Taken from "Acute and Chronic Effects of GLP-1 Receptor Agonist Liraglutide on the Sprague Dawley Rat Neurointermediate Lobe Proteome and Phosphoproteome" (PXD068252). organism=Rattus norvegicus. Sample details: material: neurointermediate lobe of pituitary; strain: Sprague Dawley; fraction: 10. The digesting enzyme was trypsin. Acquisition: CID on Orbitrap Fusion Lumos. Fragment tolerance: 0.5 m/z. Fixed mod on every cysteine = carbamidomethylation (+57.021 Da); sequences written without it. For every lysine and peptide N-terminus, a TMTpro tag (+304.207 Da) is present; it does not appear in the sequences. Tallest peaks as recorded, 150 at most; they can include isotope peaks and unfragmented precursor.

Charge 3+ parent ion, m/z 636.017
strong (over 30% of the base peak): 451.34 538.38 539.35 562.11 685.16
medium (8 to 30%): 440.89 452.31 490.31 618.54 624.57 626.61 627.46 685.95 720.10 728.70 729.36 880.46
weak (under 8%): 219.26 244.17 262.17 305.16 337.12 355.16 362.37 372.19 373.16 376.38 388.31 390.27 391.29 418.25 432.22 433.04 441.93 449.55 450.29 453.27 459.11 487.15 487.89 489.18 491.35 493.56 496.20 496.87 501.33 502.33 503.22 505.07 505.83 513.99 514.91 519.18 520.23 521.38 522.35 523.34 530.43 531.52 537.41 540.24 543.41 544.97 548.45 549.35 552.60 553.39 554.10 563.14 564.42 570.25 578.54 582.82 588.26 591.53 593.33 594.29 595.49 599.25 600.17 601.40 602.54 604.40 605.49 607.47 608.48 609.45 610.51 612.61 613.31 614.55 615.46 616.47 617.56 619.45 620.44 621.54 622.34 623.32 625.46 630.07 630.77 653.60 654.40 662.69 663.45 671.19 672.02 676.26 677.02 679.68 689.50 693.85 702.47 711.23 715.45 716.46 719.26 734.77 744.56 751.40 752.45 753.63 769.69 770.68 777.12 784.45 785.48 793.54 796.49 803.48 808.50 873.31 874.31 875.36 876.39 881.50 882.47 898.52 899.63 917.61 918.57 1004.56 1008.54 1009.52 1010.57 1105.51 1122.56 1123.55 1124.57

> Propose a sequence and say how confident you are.
GQFNEQNFVSK (99%)

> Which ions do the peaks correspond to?
451.34 y1, 538.38 y2, 784.45 y4, 513.99 y6++, 362.37 b1, 490.31 b2, 751.40 b4, 880.46 b5, 1008.54 b6, 1122.56 b7, 562.11 b7++, 685.16 b9++, 728.70 b10++, 521.38 y2-NH3, 609.45 a3, 440.89 b5++ or y5-H2O++, 626.61 b8-H2O++ or y8-H2O++, 452.31 y1 isotope, 491.35 b2 isotope, 522.35 y2-NH3 isotope, 539.35 y2 isotope, 1009.52 b6 isotope, 1123.55 b7 isotope